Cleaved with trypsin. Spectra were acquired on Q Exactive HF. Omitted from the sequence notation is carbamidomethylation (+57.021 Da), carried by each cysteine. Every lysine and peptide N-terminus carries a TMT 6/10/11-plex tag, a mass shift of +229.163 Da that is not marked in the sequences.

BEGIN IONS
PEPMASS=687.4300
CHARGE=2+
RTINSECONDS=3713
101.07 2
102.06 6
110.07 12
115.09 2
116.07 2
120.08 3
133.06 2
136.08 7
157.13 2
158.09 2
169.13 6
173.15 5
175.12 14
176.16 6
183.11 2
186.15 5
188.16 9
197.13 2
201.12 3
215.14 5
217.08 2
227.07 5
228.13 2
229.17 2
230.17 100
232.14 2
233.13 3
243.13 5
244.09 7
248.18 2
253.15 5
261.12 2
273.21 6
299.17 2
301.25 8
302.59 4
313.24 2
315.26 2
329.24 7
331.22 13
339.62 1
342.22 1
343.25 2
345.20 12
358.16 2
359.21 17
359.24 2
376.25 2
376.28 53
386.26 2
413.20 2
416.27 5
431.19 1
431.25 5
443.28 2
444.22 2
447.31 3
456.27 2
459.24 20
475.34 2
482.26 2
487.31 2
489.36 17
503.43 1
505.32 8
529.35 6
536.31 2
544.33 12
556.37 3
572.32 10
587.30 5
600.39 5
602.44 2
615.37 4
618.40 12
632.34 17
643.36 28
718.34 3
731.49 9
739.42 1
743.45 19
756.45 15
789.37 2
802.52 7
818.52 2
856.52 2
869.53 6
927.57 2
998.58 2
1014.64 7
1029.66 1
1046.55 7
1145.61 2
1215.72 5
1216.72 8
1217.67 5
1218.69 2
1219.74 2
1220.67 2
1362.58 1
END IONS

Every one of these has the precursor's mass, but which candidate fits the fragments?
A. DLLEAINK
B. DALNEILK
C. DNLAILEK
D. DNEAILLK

C, i.e. DNLAILEK.

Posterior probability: 90%
Assignments: whole tag (230.17), y1 (376.28), b4 (643.36), b2 (459.24), b5 (756.45), a3 (544.33), b1 (345.20), y3 (618.40), b3 (572.32), y4 (731.49), y2 (505.32), y5 (802.52), b6 (869.53), E immonium (102.06), a2 (431.25), y3-18 (600.39), a4 (615.37), y2-18 (487.31), NLA internal (299.17), b7 (998.58), b5-17 (739.42), y7 (1029.66)